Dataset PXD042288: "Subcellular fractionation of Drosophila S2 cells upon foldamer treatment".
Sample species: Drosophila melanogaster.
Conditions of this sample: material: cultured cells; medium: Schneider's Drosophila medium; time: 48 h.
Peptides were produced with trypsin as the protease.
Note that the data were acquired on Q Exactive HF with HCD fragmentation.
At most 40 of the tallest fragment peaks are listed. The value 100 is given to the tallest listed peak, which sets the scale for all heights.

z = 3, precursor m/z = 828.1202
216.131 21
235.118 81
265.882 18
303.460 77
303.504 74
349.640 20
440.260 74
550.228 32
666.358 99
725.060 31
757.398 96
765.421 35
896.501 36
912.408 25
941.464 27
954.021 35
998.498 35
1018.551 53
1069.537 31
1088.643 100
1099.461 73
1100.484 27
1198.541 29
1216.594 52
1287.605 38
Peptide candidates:
1. VIPHEDAPLTSPHPILVPEPPAR (90%)
Formula: C114H180N30O32
Calculated monoisotopic mass: 2481.3380 Da
Precursor mass error: +0.3 ppm
Matched intensity: 46%
Neutral mass: 2481.339 Da
Order not shown by the fragments: V1-I2, P3-H4, A7-H13, P14-L16, P18-E19, P20-R23
Identified fragments: {"440.26": "y4", "550.23": "internal PHEDA", "666.36": "y6", "757.40": "y21^3", "765.42": "y7", "896.50": "y17^2", "954.02": "y18^2", "1018.55": "y19^2", "1088.64": "y10"}